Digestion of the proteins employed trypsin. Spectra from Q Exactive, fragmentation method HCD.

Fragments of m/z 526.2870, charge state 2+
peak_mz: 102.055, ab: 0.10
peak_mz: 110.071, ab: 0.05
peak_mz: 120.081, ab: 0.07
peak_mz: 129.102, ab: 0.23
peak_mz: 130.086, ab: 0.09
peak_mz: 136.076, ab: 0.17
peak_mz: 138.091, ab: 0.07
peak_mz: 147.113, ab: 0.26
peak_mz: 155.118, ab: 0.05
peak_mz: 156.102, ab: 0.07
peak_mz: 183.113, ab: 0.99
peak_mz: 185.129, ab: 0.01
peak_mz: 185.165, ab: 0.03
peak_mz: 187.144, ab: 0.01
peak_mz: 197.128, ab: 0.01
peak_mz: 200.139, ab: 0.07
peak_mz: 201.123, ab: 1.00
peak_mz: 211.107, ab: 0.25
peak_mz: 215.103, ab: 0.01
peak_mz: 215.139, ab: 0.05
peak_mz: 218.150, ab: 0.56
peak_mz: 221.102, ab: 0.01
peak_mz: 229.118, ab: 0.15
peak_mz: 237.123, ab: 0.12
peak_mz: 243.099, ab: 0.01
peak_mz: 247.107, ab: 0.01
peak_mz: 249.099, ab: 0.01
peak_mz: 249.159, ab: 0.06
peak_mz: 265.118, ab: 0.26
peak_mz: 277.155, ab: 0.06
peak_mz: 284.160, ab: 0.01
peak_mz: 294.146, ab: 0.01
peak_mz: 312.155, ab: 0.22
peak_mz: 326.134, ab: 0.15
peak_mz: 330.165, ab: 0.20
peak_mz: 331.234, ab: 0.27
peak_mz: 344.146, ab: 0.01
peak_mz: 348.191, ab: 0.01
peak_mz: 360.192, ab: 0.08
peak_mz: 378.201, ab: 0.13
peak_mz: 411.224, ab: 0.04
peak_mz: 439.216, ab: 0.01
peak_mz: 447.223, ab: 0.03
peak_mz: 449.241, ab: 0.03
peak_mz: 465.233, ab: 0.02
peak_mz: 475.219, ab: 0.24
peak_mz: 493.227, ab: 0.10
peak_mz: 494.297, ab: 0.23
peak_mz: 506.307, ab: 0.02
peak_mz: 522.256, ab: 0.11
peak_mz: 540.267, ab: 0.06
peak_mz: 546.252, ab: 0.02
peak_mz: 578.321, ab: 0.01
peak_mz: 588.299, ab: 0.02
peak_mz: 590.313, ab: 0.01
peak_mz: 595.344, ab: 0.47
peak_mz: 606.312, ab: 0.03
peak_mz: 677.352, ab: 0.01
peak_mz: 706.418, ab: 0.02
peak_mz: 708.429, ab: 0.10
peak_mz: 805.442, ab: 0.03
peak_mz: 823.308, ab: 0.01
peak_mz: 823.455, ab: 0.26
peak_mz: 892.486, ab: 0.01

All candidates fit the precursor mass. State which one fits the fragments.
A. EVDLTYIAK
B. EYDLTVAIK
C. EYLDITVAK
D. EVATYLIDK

A, that is, EVDLTYIAK. The counts of b and y ions that match are 9 for A, 2 for B, 2 for C and 4 for D.

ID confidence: 99%
Marked peaks: 102.055 (a1), 129.102 (y1-H2O), 130.086 (y1-NH3), 136.076 (Y immonium), 147.113 (y1), 185.129 (int(IA)), 187.144 (int(LT-CO)), 197.128 (int(LT-H2O)), 200.139 (y2-H2O), 201.123 (a2), 211.107 (b2-H2O), 215.103 (int(VD)), 215.139 (int(LT)), 218.150 (y2), 229.118 (b2), 237.123 (int(TY-CO)), 247.107 (int(TY-H2O)), 249.159 (int(YI-CO)), 265.118 (int(TY)), 277.155 (int(YI)), 312.155 (int(DLT-H2O)), 326.134 (b3-H2O), 330.165 (int(DLT)), 331.234 (y3), 344.146 (b3), 348.191 (int(YIA)), 360.192 (int(LTY-H2O)), 378.201 (int(LTY)), 439.216 (b4-H2O), 449.241 (int(TYIA)), 493.227 (int(DLTY)), 494.297 (y4), 540.267 (b5-H2O), 578.321 (y5-NH3), 595.344 (y5), 708.429 (y6), 805.442 (y7-H2O), 823.455 (y7)